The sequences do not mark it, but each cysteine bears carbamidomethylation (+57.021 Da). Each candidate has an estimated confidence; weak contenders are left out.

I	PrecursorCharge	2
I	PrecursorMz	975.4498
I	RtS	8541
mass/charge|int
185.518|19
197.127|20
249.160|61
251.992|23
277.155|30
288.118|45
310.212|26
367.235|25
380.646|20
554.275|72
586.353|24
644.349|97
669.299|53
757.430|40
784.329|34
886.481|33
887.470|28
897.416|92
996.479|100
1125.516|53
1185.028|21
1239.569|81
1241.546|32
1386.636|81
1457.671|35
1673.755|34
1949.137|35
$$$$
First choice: LYTDAFNEVIDDFMTR (99%)
Elemental formula: C87H128N20O29S
Monoisotopic mass: 1948.8877 Da
Intensity explained: 64%
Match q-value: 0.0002
Protein match: Sterol 26-hydroxylase, mitochondrial (CYP27A1, Q02318)
Location: 173-188
Precursor neutral mass: 1948.885 Da
Peak labels:
mz,ion
249.160,a2
277.155,b2
288.118,internal TDA
554.275,y4
669.299,y5
784.329,y6
897.416,y7
996.479,y8
1125.516,y9
1239.569,y10
1386.636,y11
1457.671,y12
1673.755,y14

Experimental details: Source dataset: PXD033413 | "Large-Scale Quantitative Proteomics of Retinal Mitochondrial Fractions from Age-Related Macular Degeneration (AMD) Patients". The sample under study is from Homo sapiens. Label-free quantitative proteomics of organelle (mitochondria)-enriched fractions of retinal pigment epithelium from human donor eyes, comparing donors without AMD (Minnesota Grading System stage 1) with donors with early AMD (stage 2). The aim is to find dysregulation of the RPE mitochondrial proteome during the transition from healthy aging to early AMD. Cleaved with trypsin. MS used: Orbitrap Fusion Lumos.